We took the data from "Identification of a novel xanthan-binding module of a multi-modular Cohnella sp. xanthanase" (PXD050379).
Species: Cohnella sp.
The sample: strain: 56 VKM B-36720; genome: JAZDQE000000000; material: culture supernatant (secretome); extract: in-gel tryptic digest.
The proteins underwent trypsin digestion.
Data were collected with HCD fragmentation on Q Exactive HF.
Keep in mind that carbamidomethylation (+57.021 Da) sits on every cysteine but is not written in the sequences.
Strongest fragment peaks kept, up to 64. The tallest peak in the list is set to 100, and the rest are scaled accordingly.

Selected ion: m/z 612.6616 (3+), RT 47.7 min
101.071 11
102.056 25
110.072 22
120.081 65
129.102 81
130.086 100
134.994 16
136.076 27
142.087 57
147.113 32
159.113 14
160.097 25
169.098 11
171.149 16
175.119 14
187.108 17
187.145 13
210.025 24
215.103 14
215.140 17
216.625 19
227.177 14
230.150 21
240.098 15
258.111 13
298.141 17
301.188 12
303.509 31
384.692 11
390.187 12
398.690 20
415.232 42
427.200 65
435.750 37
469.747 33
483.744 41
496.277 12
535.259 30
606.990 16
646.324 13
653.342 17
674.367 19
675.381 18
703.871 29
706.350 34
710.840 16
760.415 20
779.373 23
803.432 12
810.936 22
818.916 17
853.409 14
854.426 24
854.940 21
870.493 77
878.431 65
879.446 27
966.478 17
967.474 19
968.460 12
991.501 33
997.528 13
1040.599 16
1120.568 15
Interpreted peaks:
147.113 y_1 +K
216.625 y_4^2 +GVE
674.367 y_6 +EL
870.493 y_8 +PV
435.750 y_8^2
1040.599 y_10 +GL
818.916 y_15^2
854.426 y_16^2 +A
398.690 b_7^2
427.200 b_8^2 +G
966.478 b_9 +L
483.744 b_9^2
646.324 b_12^2 +PVE
129.102 y_1-H2O
130.086 y_1-NH3
606.990 parent-NH3^3
496.277 int. PVELG
102.056 imm(E)
110.072 imm(H)
967.474 b_9 M+1
Peptide: KAGWDTHGLPVELGVEK
Confidence in the match: 99%
Theoretical neutral mass: 1834.9577 Da
Mass error: +2.8 ppm
Bonds covered: 9 of 16
Observed mass: 1834.963 Da